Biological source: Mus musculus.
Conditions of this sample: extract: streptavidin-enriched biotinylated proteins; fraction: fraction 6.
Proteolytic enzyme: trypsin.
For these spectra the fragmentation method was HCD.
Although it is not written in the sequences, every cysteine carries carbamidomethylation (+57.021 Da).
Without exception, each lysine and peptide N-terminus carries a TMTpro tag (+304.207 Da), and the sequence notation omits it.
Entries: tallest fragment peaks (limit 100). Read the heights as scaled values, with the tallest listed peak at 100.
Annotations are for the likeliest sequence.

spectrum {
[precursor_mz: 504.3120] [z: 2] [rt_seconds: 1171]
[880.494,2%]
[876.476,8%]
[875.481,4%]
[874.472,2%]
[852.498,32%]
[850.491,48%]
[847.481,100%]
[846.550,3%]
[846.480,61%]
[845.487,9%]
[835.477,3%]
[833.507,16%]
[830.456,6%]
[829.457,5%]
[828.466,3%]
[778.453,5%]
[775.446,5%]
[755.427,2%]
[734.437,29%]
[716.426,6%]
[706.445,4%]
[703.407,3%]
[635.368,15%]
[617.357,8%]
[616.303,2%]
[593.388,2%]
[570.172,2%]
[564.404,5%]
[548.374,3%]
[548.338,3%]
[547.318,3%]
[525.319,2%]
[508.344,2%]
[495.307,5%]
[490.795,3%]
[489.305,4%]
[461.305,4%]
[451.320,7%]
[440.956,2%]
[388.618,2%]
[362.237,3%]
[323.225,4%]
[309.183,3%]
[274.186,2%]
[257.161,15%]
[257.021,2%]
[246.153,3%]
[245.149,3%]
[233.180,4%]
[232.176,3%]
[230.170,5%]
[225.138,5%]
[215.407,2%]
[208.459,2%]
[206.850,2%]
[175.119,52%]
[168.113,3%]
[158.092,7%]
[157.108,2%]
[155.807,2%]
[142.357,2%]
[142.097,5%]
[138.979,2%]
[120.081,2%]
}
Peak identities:
- 157.108: y1-H2O
- 158.092: y1-NH3
- 175.119: y1
- 257.161: y2-NH3
- 274.186: y2
- 362.237: b1
- 461.305: b2
- 495.307: precursor-H2O^2+
- 547.318: y5
- 548.338: b3
- 617.357: b4-H2O
- 635.368: b4
- 706.445: a5
- 716.426: b5-H2O
- 734.437: b5
- 833.507: b6
Suggested sequence: GVSSVVR 98%
Modified residues: only the fixed ones
Bonds covered: 6 of 6
Precursor neutral mass: 1006.609 Da